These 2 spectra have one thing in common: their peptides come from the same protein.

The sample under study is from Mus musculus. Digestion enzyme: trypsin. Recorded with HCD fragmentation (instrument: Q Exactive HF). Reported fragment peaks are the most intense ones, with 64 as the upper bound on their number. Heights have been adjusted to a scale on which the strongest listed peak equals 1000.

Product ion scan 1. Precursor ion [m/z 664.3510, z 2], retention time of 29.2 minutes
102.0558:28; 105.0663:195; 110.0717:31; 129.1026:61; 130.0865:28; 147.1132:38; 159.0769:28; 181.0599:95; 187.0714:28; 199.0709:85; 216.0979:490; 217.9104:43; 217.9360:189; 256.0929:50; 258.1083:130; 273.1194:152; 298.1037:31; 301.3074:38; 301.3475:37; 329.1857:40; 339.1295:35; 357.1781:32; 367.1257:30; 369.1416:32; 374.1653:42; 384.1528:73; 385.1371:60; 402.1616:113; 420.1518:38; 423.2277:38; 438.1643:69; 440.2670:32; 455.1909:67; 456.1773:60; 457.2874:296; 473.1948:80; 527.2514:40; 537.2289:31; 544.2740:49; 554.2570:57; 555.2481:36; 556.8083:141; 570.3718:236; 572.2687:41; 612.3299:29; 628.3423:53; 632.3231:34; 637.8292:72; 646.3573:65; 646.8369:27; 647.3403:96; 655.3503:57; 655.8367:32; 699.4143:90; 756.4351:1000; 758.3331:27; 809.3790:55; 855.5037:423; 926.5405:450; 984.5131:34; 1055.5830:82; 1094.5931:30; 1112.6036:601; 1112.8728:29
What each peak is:
147.11: y1 +K
457.29: y4 +PRG
570.37: y5 +L
699.41: y6 +E
756.44: y7 +G
855.50: y8 +V
926.54: y9 +A
1055.58: y10 +E
1112.60: y11 +G
556.81: y11^2
216.10: b2 +SQ
273.12: b3 +G
402.16: b4 +E
473.19: b5 +A
572.27: b6 +V
758.33: b8 +GE
129.10: y1-18
130.09: y1-17
1094.59: y11-18
199.07: b2-17
256.09: b3-17
384.15: b4-18
385.14: b4-17
455.19: b5-18
554.26: b6-18
374.17: a4
544.27: a6
655.35: precursor-18^2
655.84: precursor-17^2
159.08: int. GE-28
187.07: int. GE
258.11: int. GEA
357.18: int. GEAV
102.06: imm. E
Shortlist:
#1 SQGEAVGELPRGK (99%)

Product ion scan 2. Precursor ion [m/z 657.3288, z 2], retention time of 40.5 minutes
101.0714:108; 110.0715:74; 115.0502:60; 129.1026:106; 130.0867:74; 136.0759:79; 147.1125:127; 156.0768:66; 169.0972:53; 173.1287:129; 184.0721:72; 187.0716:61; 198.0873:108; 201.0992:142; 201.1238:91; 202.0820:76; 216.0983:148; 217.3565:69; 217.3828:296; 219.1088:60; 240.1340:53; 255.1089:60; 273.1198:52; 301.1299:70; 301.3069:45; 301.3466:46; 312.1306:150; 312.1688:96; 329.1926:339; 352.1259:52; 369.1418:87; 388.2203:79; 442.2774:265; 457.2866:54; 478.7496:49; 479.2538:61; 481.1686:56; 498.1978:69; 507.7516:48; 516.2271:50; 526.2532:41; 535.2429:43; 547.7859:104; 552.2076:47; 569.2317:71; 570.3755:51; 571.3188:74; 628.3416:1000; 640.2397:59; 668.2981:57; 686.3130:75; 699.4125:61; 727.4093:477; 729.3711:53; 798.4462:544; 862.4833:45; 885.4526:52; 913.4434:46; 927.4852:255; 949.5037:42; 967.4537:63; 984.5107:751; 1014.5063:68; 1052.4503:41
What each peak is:
329.19: y3 +PRG
442.28: y4 +L
571.32: y5 +E
628.34: y6 +G
727.41: y7 +V
798.45: y8 +A
927.49: y9 +E
984.51: y10 +G
115.05: b2 +GG
202.08: b3 +S
686.31: b8
312.17: y3-17
547.79: y11-18^2
184.07: b3-18
312.13: b4-18
498.20: b6-18
569.23: b7-18
668.30: b8-18
967.45: b11-18
187.07: int. GE
198.09: int. SQ-18
216.10: int. SQ
255.11: int. GSQ-18
273.12: int. GSQ
101.07: imm. Q
Shortlist:
#1 GGSQGEAVGELPRG (99%)

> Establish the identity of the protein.
2',3'-cyclic-nucleotide 3'-phosphodiesterase (Cnp, P16330).

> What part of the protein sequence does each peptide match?
GGSQGEAVGELPRG (356-369), SQGEAVGELPRGK (358-370).

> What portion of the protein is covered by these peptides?
4% coverage, from 15 of 420 residues.